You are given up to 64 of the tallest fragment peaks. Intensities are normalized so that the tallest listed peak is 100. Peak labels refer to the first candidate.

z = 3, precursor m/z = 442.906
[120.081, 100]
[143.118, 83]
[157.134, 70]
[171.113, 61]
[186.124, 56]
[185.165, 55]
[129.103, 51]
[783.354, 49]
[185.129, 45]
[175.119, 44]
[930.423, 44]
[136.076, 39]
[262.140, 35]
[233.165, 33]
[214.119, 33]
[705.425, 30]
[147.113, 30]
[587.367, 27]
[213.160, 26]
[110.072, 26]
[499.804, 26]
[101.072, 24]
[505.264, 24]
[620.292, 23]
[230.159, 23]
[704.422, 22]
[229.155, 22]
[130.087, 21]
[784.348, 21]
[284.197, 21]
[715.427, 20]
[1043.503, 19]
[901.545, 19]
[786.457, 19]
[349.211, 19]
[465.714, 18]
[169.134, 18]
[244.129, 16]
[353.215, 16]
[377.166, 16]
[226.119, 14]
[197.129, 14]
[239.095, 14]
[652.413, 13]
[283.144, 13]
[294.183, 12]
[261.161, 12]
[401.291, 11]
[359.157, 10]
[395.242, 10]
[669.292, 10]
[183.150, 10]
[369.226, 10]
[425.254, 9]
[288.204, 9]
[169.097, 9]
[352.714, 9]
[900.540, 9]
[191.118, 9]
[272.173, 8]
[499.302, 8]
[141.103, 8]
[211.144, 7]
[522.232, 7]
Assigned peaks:
147.113 y1 +K
262.140 y2 +D
377.166 y3 +D
505.264 y4 +K
620.292 y5 +D
783.354 y6 +Y
930.423 y7 +F
465.714 y7 2+
1043.503 y8 +L
185.129 b2 +LA
284.197 b3 +V
129.103 y1-H2O
130.087 y1-NH3
244.129 y2-H2O
359.157 y3-H2O
157.134 a2
120.081 immonium F
136.076 immonium Y
Matches:
- LAVLFYDKDDK (weak)
- LAVIFYDKDDK (weak)
Leucine and isoleucine cannot be told apart here.

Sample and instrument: Sample details: material: dried whole insect powder. Digestion enzyme: trypsin. The instrument in this experiment was Q Exactive HF.